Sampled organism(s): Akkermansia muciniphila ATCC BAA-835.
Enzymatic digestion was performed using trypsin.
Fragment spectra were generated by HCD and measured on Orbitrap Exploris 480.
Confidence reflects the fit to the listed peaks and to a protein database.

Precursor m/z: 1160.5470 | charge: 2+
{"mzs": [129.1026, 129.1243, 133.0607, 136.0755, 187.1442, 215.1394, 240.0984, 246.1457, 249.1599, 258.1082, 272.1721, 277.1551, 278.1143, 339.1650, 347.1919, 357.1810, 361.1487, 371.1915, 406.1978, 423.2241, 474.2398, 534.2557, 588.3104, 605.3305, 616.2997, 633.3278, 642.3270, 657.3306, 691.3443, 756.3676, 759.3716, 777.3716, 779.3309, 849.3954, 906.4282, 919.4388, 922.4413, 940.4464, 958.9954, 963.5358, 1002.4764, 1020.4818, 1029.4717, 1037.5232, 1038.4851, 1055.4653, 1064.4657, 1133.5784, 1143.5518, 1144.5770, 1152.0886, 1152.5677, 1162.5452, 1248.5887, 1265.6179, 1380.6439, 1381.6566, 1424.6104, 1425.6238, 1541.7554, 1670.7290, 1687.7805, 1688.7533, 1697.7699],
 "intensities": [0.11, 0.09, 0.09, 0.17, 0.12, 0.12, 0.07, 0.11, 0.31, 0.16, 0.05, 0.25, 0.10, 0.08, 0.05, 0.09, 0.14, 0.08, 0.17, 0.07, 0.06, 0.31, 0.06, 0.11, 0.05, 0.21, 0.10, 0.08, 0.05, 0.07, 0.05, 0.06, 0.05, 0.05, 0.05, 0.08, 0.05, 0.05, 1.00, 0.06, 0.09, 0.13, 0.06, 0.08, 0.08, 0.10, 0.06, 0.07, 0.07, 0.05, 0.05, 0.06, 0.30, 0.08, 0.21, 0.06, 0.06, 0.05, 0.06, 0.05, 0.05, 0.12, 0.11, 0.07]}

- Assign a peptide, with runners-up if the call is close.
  {"YIEQVGSYDPMKEGVNYTIN": 0.99}

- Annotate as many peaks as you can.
  y1 at 133.0607, Imm-Y at 136.0755, y2 at 246.1457, a2 at 249.1599, b2 at 277.1551, y3 at 347.1919, int IEQ at 371.1915, b3 at 406.1978, b4 at 534.2557, a5 at 605.3305, b5-17 at 616.2997, b5 at 633.3278, int PMKEGV at 642.3270, b7-18 at 759.3716, b7 at 777.3716, b8-18 at 922.4413, b8 at 940.4464, b18-17(2+) at 1029.4717, y9 at 1037.5232, b9 at 1055.4653, y11-17 at 1248.5887, y11 at 1265.6179, y12 at 1380.6439, y12+i at 1381.6566, y15-17 at 1670.7290, y15 at 1687.7805

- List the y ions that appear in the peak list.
  y1, y2, y3, y9, y11, y12 and y15.

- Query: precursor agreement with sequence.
  Theoretical m/z 1160.5437; mass error +2.8 ppm.

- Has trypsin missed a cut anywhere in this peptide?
  Count: 1. Location: after K12.